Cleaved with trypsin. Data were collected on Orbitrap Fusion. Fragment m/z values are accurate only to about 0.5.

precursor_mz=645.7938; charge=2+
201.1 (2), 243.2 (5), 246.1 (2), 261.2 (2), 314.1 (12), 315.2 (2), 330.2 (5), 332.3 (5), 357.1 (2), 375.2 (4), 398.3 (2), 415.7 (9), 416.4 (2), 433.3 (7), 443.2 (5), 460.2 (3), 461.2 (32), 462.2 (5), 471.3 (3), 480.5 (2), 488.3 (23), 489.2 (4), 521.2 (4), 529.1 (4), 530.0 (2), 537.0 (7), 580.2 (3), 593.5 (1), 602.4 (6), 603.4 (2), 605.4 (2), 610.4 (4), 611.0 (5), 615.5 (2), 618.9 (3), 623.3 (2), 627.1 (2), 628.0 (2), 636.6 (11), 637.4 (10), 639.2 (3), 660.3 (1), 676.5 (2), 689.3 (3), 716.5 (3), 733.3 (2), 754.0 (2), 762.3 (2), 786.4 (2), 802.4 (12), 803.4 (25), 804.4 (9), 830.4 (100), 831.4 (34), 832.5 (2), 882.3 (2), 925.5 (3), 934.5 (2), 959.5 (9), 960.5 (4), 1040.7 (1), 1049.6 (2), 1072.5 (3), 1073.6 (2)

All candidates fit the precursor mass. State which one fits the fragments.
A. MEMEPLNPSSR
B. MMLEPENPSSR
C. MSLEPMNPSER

C, namely MSLEPMNPSER. Matching the b and y ions to the spectrum gives 3 for A, 4 for B and 14 for C.

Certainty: 99%
Peak annotations:
ion	m/z
y4	488.3
y5	602.4
y7	830.4
y7²⁺	415.7
y8	959.5
y8²⁺	480.5
y9	1072.5
y9²⁺	537.0
b3	332.3
b4	461.2
b6	689.3
b7	803.4
b2-H2O	201.1
b3-H2O	314.1
b4-H2O	443.2
a4	433.3
precursor-H2O²⁺	636.6
b4 isotope	462.2
y4 isotope	489.2
y5 isotope	603.4
b7 isotope	804.4
y7 isotope	831.4
y8 isotope	960.5
y9 isotope	1073.6